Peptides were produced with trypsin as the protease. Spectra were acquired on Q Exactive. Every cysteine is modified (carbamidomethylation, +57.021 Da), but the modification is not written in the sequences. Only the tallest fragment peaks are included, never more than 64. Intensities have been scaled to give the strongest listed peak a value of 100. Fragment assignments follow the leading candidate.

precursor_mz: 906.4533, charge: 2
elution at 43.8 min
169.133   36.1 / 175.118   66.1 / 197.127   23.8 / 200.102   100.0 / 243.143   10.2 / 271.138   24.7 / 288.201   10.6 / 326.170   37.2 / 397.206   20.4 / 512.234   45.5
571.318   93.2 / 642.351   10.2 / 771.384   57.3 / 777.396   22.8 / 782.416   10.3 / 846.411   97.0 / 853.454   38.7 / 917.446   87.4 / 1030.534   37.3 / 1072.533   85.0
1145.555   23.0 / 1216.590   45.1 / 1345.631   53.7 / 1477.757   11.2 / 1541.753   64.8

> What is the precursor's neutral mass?
Computed: 1810.892 Da. Method: (m/z − 1.00728) × 2.

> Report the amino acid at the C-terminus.
Arginine (R)

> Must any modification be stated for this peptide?
Yes, as follows: oxidation on M13.

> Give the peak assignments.
200.102 = b(3)+; 846.411 = y(8)+; 571.318 = y(5)+; 917.446 = y(9)+; 175.118 = y(1)+; 1541.753 = y(15)+; 771.384 = y(15)++; 1345.631 = y(13)+; 512.234 = int(PVEAD); 1216.590 = y(12)+; 1030.534 = y(10)+; 326.170 = int(PVE); 169.133 = int(PV-CO); 271.138 = b(4)+; 197.127 = int(PV); 1145.555 = y(11)+; 397.206 = int(APVE); 1477.757 = y(15)-CH4SO+; 288.201 = y(2)+; 782.416 = y(8)-CH4SO+; 642.351 = y(6)+; 243.143 = a(4)+

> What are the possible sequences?
#1 AAGAPVEADIAGM(+15.99)APGELR | high

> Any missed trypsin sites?
Count: 0.